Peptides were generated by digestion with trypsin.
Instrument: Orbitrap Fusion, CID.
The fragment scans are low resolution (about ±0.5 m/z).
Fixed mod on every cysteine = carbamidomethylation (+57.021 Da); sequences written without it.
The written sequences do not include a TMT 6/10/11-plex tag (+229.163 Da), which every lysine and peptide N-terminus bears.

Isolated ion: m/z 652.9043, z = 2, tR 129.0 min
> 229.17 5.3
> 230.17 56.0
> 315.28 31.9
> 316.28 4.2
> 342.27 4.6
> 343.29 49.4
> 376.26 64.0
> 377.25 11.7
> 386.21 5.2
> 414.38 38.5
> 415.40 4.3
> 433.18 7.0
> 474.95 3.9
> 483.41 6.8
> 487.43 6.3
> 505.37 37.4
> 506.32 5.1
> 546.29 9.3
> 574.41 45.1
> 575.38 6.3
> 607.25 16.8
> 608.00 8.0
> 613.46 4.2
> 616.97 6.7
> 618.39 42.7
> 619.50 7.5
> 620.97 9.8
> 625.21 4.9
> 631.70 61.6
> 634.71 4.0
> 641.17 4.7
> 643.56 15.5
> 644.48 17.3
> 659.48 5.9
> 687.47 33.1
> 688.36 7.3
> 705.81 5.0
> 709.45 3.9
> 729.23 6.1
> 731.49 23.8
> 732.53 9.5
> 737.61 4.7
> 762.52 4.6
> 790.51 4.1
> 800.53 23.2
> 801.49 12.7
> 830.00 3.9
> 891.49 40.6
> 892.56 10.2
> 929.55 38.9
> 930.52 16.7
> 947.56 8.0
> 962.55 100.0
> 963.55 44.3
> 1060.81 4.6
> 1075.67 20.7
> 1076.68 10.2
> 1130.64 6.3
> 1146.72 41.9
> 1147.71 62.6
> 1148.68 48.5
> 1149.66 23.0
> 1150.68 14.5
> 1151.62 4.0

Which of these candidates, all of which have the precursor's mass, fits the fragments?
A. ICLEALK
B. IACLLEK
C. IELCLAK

IACLLEK, option B.

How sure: near certain, 99%
Fragment matches:
315.28,a1
343.29,b1
376.26,y1
377.25,y1+i
414.38,b2
415.40,b2+i
487.43,y2-H2O
505.37,y2
506.32,y2+i
546.29,a3
574.41,b3
575.38,b3+i
618.39,y3
619.50,y3+i
659.48,a4
687.47,b4
688.36,b4+i
731.49,y4
732.53,y4+i
800.53,b5
801.49,b5+i
891.49,y5
892.56,y5+i
929.55,b6
930.52,b6+i
962.55,y6
963.55,y6+i